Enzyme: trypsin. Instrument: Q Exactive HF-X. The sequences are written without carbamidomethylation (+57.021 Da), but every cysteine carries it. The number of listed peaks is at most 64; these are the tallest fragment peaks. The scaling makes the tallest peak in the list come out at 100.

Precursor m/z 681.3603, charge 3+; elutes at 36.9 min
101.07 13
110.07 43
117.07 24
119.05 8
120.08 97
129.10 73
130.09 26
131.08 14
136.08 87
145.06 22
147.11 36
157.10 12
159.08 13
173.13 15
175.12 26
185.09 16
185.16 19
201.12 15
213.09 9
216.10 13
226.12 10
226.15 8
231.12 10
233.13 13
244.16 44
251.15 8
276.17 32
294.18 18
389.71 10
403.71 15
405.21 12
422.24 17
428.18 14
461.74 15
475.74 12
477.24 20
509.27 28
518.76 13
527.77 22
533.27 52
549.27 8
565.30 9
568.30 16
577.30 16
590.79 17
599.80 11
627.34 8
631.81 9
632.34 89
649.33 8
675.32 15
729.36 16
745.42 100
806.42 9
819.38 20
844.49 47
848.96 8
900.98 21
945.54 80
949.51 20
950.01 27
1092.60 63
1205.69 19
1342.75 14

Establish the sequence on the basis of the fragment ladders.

The precursor appears at m/z 681.3603 with charge 3+; its neutral mass is 2041.059 Da.

y series | from C-terminus | start H2O + H+ (19.018):
y1 175.12: +156.10 = R
y2 276.17: +101.05 = T
y3 405.21: +129.04 = E
y4 533.27: +128.06 = Q
y5 632.34: +99.07 = V
y6 745.42: +113.08 = L/I
y7 844.49: +99.07 = V
y8 945.54: +101.05 = T
y9 1092.60: +147.06 = F
y10 1205.69: +113.09 = L/I
y11 1342.75: +137.06 = H
Last y -> MH+ (whole peptide): 699.32 = an unassigned stretch

From these steps alone: {699.32}HLFTVLVQETR. Leu and Ile weigh the same, so both are written L.

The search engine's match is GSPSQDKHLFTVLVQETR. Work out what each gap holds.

699.32 = GSPSQDK (calculated 699.319)
Whole peptide: calculated 2041.059 Da, measured 2041.059.

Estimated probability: 99%
Fragment assignments: [(175.12, "y1"), (276.17, "y2"), (405.21, "y3"), (533.27, "y4"), (632.34, "y5"), (745.42, "y6"), (844.49, "y7"), (945.54, "y8"), (1092.60, "y9"), (1205.69, "y10"), (1342.75, "y11"), (900.98, "y15^2"), (949.51, "y16^2"), (145.06, "b2"), (475.74, "b9^2"), (549.27, "b10^2"), (599.80, "b11^2"), (649.33, "b12^2"), (848.96, "y14-NH3^2"), (819.38, "b8-H2O"), (590.79, "b11-H2O^2"), (117.07, "a2"), (157.10, "int SP-CO"), (173.13, "int TV-CO"), (185.09, "int SP"), (201.12, "int TV"), (216.10, "int SQ"), (251.15, "int HL"), (428.18, "int PSQD"), (101.07, "immonium Q"), (110.07, "immonium H"), (120.08, "immonium F"), (950.01, "y16^2 13C")]